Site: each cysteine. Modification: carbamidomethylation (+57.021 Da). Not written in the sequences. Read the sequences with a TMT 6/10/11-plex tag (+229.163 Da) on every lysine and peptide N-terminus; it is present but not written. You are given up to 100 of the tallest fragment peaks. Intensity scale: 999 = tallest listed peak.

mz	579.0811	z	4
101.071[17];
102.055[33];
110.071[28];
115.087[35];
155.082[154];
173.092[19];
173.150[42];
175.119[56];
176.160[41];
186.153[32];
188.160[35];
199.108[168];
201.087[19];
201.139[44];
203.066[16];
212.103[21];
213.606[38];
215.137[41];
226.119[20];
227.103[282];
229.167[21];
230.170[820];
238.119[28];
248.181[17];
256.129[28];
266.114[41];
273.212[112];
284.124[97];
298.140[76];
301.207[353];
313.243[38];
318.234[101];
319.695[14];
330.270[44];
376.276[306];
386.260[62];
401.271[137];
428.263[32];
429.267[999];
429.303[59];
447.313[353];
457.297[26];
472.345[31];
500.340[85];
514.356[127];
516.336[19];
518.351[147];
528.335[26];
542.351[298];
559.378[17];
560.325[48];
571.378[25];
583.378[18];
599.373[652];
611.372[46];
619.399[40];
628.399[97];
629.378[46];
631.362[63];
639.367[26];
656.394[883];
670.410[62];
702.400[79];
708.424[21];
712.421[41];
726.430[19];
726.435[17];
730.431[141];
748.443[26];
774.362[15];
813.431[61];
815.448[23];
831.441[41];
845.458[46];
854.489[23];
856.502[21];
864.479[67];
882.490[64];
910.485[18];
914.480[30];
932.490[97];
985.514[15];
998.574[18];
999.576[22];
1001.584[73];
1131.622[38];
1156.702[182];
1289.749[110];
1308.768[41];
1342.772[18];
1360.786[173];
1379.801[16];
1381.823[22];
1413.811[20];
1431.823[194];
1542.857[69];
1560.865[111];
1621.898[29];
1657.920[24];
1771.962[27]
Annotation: y1 = 376.276 | y2 = 447.313 | y3 = 518.351 | y4 = 619.399 | y5 = 730.431 | y6 = 845.458 | y7 = 932.490 | y8 = 1289.749 | y9 = 1360.786 | y10 = 1431.823 | y11 = 1560.865 | y12 = 1657.920 | y14 = 1771.962 | b1 = 301.207 | b2 = 429.267 | b3 = 542.351 | b4 = 599.373 | b5 = 656.394 | b7 = 882.490 | b10 = 1381.823 | y2-H2O = 429.303 | y3-H2O = 500.340 | y5-H2O = 712.421 | y7-H2O = 914.480 | y9-H2O = 1342.772 | y10-H2O = 1413.811 | y11-H2O = 1542.857 | b5-NH3 = 639.367 | b7-H2O = 864.479 | a1 = 273.212 | a2 = 401.271 | a3 = 514.356 | a4 = 571.378 | a5 = 628.399 | a7 = 854.489 | int(GP) = 155.082 | int(TA) = 173.092 | int(PE-CO) = 199.108 | int(EA) = 201.087 | int(SD) = 203.066 | int(GGP) = 212.103 | int(PE) = 227.103 | int(GPE-H2O) = 266.114 | int(GPE) = 284.124 | int(PEA) = 298.140 | int(AKS) = 516.336 | int(KSD) = 560.325 | int(EAAK) = 629.378 | int(AKSD) = 631.362 | int(PEAAK) = 726.435 | imm Q = 101.071 | imm E = 102.055 | cleaved tag = 230.170
Suggested sequence: AQLGGPEAAKSDE(-18.01)TAAK, low, 60%; alternatively AQLGGPEAAKSD(-18.01)ETAAK, very low, 15%; alternatively AQLGGPEAAKSDET(-18.01)AAK, very low, 10%
The peaks do not settle the modification site.
Protein's organism: Homo sapiens

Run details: The origin of the sample is Homo sapiens. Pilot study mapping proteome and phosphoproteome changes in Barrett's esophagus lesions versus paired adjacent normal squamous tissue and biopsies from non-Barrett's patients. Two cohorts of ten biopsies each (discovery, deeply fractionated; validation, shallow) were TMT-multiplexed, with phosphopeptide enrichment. Sample details: material: esophageal biopsy; multiplexed: Barrett's esophagus, paired adjacent normal and non-Barrett's control biopsies. Enzymatic digestion was performed using trypsin. These spectra were measured on Q Exactive HF-X. Fragments with a clear isotope pattern were recalculated as singly charged ions.